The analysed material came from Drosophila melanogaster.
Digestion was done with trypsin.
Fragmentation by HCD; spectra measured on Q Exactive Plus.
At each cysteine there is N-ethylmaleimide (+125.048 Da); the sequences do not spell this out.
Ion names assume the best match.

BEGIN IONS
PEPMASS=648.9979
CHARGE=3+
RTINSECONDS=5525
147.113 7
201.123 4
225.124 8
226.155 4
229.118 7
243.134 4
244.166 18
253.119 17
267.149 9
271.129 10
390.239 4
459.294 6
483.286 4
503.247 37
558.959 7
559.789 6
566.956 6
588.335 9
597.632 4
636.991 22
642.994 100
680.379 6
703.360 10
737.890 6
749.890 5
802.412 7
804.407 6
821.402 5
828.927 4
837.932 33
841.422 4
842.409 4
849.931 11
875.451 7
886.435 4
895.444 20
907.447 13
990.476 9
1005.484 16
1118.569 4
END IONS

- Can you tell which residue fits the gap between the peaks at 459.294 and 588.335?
  The gap amounts to 129.041; the matching residue is glutamate (E) at residue mass 129.043.

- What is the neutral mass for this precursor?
  Multiplying (m/z − 1.00728) by 3 gives a neutral mass of 1943.972 Da.

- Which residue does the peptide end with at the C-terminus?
  The residue is lysine (K).

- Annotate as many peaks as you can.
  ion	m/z
y1	147.113
y2	244.166
y4	459.294
y5	588.335
y6	703.360
y7	804.407
y8	875.451
y9	990.476
y10	1118.569
y10++	559.789
y12++	680.379
y13++	737.890
y14++	802.412
y15++	837.932
y15+++	558.959
y16++	895.444
b2	271.129
y2-H2O	226.155
y15-H2O++	828.927
y16-H2O++	886.435
b2-H2O	253.119
b15-H2O++	842.409
a2	243.134
prec-H2O+++	642.994

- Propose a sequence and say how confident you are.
  #1 [Acetyl]-LDAEDKIKDATDESKPK 0.85
#2 something unlisted 0.15